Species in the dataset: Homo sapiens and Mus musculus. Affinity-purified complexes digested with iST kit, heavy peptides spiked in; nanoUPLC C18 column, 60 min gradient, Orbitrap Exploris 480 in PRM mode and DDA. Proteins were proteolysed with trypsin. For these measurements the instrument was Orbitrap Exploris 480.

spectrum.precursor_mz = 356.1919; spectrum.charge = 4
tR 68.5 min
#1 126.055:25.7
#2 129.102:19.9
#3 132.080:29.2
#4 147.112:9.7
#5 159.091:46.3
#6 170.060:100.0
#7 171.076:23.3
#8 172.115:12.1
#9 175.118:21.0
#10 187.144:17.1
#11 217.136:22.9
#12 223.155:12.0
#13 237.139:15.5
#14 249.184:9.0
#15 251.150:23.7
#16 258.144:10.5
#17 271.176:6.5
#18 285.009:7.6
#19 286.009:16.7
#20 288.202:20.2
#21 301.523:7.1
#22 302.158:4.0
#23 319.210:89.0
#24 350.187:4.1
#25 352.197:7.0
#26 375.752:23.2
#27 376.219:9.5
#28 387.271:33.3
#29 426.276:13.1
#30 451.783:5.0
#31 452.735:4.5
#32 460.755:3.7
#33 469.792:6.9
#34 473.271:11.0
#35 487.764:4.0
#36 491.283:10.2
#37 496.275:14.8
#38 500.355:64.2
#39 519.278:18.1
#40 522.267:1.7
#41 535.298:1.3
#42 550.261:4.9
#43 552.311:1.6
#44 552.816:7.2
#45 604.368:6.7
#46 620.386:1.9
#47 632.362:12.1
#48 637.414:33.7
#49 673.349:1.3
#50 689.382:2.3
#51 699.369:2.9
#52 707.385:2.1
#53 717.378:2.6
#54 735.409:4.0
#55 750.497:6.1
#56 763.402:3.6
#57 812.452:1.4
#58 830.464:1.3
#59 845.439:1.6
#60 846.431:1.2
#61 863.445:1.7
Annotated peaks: 147.112 y_1 +K, 376.219 y_3 +TQ, 473.271 y_4 +P, 237.139 y_4++, 707.385 y_6 +PH, 460.755 y_8++ +GR, 496.275 y_9++ +A, 552.816 y_10++ +L, 129.102 y_1-H2O, 258.144 y_2-NH3, 487.764 y_9-NH3++, 159.091 imm. W
Peptide: WMLAGRPHPTQK - almost certain, 99%
Mods: none
Formula: C64H100N20O15S
Mass error: -0.9 ppm
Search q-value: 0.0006
Observed mass: 1420.738 Da
Residues the ladder does not order: W1-M2, G5-R6, P7-H8, T10-Q11